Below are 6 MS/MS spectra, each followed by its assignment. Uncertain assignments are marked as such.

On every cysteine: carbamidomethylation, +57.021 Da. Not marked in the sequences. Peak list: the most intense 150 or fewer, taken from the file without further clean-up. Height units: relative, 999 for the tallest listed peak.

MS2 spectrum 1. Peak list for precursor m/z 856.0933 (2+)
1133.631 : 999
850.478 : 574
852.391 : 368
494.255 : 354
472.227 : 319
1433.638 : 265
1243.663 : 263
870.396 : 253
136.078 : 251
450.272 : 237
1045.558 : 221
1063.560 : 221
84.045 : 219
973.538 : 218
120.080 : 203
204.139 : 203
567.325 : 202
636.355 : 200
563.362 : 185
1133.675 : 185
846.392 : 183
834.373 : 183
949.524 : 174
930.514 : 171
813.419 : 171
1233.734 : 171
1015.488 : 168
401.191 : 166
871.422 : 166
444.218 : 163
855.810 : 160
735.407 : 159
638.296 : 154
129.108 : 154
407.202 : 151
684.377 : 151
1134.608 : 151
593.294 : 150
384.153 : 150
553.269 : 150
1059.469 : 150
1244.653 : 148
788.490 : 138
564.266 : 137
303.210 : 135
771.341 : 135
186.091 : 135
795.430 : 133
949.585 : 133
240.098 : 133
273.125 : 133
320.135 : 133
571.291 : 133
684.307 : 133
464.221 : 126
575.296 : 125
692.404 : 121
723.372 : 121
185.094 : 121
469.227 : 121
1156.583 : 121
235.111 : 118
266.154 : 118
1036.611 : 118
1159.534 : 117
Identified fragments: none made
Candidate peptides: unidentified
Observed mass: 1710.172 Da

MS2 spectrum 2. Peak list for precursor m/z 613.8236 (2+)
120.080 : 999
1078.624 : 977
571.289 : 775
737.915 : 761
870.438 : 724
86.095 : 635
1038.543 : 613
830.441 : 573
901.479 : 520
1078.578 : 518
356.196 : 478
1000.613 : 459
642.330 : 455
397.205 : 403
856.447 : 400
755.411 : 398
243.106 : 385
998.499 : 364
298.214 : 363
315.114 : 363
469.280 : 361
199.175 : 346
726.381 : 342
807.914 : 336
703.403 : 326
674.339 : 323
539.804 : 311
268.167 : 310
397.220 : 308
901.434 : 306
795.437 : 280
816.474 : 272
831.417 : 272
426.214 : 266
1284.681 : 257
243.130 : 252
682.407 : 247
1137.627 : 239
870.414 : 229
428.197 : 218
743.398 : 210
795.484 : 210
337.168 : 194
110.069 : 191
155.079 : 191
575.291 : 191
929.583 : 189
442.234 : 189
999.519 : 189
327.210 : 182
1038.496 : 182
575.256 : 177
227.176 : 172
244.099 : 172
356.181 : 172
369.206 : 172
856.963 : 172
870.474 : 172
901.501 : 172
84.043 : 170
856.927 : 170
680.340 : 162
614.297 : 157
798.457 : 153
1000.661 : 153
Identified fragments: none made
Candidate peptides: no confident match
Observed mass: 1225.633 Da

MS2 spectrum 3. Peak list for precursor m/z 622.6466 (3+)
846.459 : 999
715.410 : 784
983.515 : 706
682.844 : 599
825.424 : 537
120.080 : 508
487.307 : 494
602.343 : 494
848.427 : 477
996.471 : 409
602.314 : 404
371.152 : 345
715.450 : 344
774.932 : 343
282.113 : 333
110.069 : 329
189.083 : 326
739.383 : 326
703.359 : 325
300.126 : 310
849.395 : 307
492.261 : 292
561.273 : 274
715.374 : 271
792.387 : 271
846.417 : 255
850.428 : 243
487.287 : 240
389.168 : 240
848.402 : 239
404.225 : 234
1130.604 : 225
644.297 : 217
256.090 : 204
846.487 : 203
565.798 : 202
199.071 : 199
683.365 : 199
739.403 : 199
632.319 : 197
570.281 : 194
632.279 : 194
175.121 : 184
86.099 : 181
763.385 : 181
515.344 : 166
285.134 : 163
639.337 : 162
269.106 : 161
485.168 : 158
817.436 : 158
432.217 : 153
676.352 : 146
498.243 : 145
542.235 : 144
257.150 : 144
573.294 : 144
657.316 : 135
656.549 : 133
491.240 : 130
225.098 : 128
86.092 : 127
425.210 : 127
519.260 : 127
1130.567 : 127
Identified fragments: none made
Candidate peptides: no reliable match
Observed mass: 1864.918 Da

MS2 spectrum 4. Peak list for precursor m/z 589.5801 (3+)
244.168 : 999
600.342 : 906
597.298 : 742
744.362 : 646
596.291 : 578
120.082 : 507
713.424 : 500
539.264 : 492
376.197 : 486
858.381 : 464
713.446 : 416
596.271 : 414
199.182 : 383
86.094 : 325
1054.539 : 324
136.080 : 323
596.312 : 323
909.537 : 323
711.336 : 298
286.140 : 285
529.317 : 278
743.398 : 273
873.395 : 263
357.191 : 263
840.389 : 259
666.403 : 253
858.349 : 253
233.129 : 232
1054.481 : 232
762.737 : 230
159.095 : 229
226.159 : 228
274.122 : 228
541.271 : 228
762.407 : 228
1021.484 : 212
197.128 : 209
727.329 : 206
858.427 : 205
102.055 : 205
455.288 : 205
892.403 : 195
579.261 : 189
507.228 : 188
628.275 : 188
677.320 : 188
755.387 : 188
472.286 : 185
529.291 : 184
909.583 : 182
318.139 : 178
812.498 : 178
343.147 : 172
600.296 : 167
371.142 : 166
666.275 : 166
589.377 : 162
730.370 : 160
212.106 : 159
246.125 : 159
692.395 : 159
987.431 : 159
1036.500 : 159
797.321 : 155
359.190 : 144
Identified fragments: none made
Candidate peptides: no confident match
Observed mass: 1765.718 Da

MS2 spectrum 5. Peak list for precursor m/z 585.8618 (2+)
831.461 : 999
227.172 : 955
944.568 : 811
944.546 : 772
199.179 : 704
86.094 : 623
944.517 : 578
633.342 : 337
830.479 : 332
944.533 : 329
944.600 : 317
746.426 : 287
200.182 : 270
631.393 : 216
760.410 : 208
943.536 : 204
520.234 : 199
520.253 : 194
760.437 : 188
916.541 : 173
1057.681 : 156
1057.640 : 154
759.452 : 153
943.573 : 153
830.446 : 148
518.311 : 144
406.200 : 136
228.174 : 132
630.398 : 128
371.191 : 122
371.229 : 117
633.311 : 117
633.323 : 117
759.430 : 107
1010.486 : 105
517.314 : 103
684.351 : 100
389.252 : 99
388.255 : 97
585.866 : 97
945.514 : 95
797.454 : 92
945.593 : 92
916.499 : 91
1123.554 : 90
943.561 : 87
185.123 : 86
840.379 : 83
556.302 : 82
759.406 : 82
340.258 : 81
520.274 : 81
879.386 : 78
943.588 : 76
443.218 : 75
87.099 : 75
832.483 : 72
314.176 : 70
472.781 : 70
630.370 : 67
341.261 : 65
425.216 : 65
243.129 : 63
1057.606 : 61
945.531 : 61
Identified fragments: none made
Candidate peptides: unassigned
Observed mass: 1169.709 Da

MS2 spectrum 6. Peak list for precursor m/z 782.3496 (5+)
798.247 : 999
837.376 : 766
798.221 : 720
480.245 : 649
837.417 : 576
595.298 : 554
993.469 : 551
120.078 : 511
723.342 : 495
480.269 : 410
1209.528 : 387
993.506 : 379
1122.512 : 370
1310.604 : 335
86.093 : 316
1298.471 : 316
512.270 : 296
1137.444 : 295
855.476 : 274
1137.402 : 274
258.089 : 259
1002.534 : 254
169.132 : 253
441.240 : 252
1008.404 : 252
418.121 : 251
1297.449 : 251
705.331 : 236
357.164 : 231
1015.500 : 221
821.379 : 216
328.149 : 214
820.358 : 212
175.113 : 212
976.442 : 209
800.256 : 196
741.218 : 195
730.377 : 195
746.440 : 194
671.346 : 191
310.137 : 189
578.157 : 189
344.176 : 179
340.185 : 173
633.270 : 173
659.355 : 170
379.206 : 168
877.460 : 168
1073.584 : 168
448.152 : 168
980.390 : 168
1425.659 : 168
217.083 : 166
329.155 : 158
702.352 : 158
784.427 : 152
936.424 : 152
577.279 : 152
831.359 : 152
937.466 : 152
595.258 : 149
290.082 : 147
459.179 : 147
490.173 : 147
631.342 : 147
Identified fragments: 379.21 is y3; 723.34 is y6; 837.38 is y7; 993.47 is y9; 1122.51 is y10; 1209.53 is y11; 1310.60 is y12; 258.09 is b2; 418.12 is b3; 578.16 is b4; 741.22 is b5; 798.25 is b6; 1137.40 is b9; 1297.45 is b10; 577.28 is y5-H2O; 705.33 is y6-H2O; 820.36 is y7-NH3; 976.44 is y9-NH3; 310.14 is PTE-H2O internal; 328.15 is PTE internal; 340.19 is PLE internal; 459.18 is NQDT internal; 512.27 is PTELA internal; 120.08 is imm(F)
Candidate peptides:
  CPCCYGPLECPVFPTELAFALDTSEGVNQDTFGR (prob. 90%)
Bonds covered: 14 of 33
Observed mass: 3906.712 Da

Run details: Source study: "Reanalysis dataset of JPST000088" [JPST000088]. The origin of the sample is Homo sapiens. Raw data were re-searched with three search engines and a combined score under target-decoy FDR control. Runs are repeated analyses of the same fibroblast line, with no experimental groups. The sample was digested using trypsin. Mass spectrometer: TripleTOF 5600.